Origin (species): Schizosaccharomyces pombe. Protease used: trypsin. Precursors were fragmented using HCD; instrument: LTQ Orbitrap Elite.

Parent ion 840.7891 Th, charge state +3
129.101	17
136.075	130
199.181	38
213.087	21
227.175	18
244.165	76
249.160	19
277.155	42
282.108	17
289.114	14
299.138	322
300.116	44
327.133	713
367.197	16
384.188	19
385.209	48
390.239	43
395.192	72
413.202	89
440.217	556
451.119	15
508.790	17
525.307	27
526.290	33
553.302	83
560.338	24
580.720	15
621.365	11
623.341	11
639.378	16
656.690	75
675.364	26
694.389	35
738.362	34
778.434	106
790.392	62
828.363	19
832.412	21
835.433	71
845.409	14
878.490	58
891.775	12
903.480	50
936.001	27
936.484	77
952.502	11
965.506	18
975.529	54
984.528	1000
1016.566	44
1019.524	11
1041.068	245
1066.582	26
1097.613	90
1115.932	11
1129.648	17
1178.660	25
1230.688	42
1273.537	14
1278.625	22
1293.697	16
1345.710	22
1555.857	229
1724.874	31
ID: YYILPDSLPLDTLLIDDSTKPK
Posterior probability: 0.99
PTMs: none; Chemical formula: C117H186N24O37; Precursor mass error: +1.7 ppm; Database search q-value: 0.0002; Protein's organism: Schizosaccharomyces pombe; Observed mass: 2519.345 Da; Order not fixed by the main ion series: S7-L8, P9-L10, S18-K20, P21-K22
Identified fragments:
y1-H2O: 129.101
immonium Y: 136.075
int(IL-CO): 199.181
int(PD): 213.087
int(IL): 227.175
y2: 244.165
int(YI-CO): 249.160
int(YI): 277.155
a2: 299.138
b2: 327.133
int(YIL): 390.239
int(LPDS): 413.202
b3: 440.217
y9^2: 508.790
a4: 525.307
b4: 553.302
y5: 560.338
int(PDSLPL): 623.341
y6: 675.364
y14^2: 778.434
y7: 790.392
y16^2: 878.490
y8: 903.480
y17^2: 936.001
b8: 965.506
y18-H2O^2: 975.529
y18^2: 984.528
y9: 1016.566
y19^2: 1041.068
y20^2: 1097.613
y10: 1129.648
y11: 1230.688
y12: 1345.710
y14: 1555.857